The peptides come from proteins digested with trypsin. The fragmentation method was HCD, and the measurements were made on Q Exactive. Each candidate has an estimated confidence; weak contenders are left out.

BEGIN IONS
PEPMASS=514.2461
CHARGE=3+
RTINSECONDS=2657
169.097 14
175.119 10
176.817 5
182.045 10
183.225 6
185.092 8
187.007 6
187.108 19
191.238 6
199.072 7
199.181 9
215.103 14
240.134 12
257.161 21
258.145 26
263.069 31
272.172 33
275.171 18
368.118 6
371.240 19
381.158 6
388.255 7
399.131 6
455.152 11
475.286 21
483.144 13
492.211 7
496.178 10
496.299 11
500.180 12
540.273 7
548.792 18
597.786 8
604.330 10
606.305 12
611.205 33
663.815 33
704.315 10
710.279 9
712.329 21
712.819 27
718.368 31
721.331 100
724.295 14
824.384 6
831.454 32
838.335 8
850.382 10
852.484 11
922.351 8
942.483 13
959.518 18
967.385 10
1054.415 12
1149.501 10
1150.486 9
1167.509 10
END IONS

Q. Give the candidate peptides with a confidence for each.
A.
* VDDDHQLNESLQK | 0.99

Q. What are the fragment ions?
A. 721.33: y12++; 663.82: y11++; 831.45: y7; 718.37: y6; 712.82: y12-NH3++; 258.15: y2-NH3; 257.16: y2-H2O; 475.29: y4; 712.33: y12-H2O++; 187.11: a2; 548.79: y9++; 275.17: y2; 959.52: y8; 215.10: b2; 942.48: y8-NH3; 483.14: internal DDDH; 606.31: y10++; 604.33: y5; 496.18: internal DDHQ; 710.28: b6; 597.79: y10-NH3++; 540.27: y9-NH3++; 388.26: y3; 368.12: internal DDH

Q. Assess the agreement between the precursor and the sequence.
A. A theoretical m/z of 514.2461 puts the error at 0.0 ppm.

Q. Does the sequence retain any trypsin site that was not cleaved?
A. None were missed.